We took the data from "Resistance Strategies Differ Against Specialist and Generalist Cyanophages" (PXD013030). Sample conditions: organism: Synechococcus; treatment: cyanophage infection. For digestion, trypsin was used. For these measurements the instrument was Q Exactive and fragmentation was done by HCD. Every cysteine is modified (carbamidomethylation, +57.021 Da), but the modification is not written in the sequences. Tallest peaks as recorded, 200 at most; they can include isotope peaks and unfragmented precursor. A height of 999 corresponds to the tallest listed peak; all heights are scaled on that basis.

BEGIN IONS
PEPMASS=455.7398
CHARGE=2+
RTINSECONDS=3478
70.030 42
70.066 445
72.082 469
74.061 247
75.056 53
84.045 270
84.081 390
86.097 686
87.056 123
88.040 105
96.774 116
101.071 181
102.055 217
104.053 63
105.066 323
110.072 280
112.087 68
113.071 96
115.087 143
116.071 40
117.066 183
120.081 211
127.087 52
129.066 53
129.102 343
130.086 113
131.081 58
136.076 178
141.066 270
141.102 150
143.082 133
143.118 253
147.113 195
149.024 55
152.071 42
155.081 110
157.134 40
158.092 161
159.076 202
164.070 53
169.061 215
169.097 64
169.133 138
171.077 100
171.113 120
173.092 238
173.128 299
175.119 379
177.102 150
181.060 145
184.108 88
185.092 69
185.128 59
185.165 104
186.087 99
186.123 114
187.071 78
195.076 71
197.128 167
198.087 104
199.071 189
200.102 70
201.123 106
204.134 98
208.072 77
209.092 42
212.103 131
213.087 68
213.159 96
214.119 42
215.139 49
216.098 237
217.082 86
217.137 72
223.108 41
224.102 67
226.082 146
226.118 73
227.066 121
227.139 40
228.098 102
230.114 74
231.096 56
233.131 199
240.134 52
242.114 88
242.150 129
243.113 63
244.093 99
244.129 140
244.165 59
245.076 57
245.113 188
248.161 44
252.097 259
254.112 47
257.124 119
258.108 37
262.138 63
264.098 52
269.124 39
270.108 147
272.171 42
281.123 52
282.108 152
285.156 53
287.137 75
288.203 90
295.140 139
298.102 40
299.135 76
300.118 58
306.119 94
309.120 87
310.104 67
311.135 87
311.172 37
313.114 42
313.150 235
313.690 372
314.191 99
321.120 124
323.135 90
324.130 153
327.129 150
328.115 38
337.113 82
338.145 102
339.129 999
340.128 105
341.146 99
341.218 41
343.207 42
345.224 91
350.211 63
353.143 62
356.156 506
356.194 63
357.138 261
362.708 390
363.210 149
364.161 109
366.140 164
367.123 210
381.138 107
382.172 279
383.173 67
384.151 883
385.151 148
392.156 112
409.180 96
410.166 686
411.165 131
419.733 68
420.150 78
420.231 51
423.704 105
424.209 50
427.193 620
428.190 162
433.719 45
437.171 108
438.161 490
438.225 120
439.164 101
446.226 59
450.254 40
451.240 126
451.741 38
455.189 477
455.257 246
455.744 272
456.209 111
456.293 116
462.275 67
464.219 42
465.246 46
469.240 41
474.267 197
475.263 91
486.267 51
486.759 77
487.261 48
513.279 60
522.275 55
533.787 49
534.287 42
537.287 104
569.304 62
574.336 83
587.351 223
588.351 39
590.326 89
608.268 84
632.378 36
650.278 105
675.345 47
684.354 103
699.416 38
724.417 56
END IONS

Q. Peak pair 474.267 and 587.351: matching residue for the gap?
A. The gap equals 113.084 and corresponds to leucine or isoleucine (L/I), which has a residue mass of 113.084.

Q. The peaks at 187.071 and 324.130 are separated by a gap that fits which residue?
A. The match is histidine (H): gap 137.059, residue mass 137.059.

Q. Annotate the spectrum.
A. 175.119 -> y1 +R, 288.203 -> y2 +L, 345.224 -> y3 +G, 474.267 -> y4 +E, 587.351 -> y5 +L, 362.708 -> y6++ +H, 187.071 -> b2 +GE, 324.130 -> b3 +H, 158.092 -> y1-NH3, 169.061 -> b2-H2O, 306.119 -> b3-H2O, 159.076 -> a2, 455.744 -> p++, 84.045 -> imm. E-H2O, 86.097 -> imm. L/I, 102.055 -> imm. E, 110.072 -> imm. H, 112.087 -> imm. R-NH3, 363.210 -> y6++ 13C, 588.351 -> y5 13C

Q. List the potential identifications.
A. GEHLEGLR
Confidence: high, 99%

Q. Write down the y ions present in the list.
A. y1, y2, y3, y4, y5 and y6.

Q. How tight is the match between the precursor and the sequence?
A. With a calculated m/z of 455.7407, the error comes to -2.0 ppm.

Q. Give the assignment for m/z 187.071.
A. The peak at m/z 187.071 is b2: the first 2 residues (GE), charge 1+.